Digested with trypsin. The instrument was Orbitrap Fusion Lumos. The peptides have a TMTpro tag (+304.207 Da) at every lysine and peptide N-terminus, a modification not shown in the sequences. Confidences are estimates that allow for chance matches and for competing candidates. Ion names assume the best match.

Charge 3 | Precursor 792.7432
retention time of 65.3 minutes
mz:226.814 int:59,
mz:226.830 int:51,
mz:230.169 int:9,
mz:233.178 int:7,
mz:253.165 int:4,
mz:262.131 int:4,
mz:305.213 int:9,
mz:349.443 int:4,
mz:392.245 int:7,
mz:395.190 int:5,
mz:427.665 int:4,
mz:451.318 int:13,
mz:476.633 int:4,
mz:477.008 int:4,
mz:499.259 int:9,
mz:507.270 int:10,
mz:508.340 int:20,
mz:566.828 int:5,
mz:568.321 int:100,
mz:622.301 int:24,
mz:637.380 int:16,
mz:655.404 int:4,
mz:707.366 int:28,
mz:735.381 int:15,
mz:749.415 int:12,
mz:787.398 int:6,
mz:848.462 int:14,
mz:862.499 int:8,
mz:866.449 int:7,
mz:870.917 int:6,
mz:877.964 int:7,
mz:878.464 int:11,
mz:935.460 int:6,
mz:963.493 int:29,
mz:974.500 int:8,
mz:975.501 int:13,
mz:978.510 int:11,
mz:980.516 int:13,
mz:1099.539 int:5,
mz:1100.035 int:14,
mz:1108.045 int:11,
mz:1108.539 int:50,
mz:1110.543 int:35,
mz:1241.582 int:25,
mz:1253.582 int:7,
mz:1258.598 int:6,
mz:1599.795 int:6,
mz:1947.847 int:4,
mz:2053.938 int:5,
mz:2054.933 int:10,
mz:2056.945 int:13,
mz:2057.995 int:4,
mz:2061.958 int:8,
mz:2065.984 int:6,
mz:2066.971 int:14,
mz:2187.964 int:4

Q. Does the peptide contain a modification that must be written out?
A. No reportable modification.

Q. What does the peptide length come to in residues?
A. 15 amino acid residues.

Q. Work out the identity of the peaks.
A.
568.321	y7 2+
1108.539	b7-H2O
963.493	b6
707.366	y9 2+
1241.582	b8
622.301	b3
508.340	y2
637.380	y3
735.381	b4
848.462	b5
451.318	y1
878.464	y12 2+ isotope
507.270	b2
305.213	tag ion
499.259	internal-DIRN
877.964	y12 2+
866.449	y5
392.245	b1

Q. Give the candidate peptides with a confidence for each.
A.
* SDDLLDYDIRNDEGK (0.99)

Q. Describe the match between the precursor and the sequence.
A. Calculated m/z 792.7440 implies an error of -1.0 ppm.

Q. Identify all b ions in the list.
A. b1, b2, b3, b4, b5, b6 and b8.

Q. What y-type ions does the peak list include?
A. y1, y2, y3, y5, y7, y9 and y12.